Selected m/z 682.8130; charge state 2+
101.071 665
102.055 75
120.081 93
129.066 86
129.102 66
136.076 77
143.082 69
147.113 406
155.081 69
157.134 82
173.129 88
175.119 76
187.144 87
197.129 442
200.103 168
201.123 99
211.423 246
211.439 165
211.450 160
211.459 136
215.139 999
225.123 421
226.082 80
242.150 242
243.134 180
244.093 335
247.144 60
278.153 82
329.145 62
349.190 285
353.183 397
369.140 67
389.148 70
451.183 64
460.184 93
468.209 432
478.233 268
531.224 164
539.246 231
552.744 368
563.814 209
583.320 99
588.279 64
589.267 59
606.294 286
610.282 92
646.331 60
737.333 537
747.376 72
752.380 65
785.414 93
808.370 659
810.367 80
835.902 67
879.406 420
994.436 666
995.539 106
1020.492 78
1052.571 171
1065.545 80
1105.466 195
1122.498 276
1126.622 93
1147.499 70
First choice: ELQDAAMQEAMK
Confidence in the match: confident
Alternative assignments: none in contention
PTMs: none
Molecular formula: C55H93N15O21S2
Theoretical neutral mass: 1363.6112 Da
Mass error: +0.2 ppm
Intensity explained: 70%
Bond coverage: 10 of 11
Explained peaks: a2 215.139; y9 994.436; Imm-Q 101.071; y7 808.370; y6 737.333; b4-H2O 468.209; b2-H2O 225.123; y8 879.406; y1 147.113; b3-H2O 353.183; y10-H2O++ 552.744; int QD 244.093; y5 606.294; y3 349.190; y10 1122.498; y4 478.233; int LQ 242.150; b5-H2O 539.246; y10-NH3 1105.466; b2 243.134; int AMQE 460.184; b6-H2O 610.282; y2 278.153; a1 102.055; int MQE 389.148; int AA 143.082; y1-H2O 129.102; y5-H2O 588.279; int QEA 329.145; y5-NH3 589.267

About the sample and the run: Species of origin: Synechocystis sp. PCC 6803 substr. GT-I. The sample: strain: PCC 6803 substrain GT-I; material: cells; medium: BG-11; setting: turbidostat photobioreactor, artificial day-night light regime, 7% CO2. The digesting enzyme was trypsin. Mass spectrometer Q Exactive HF, fragmentation HCD.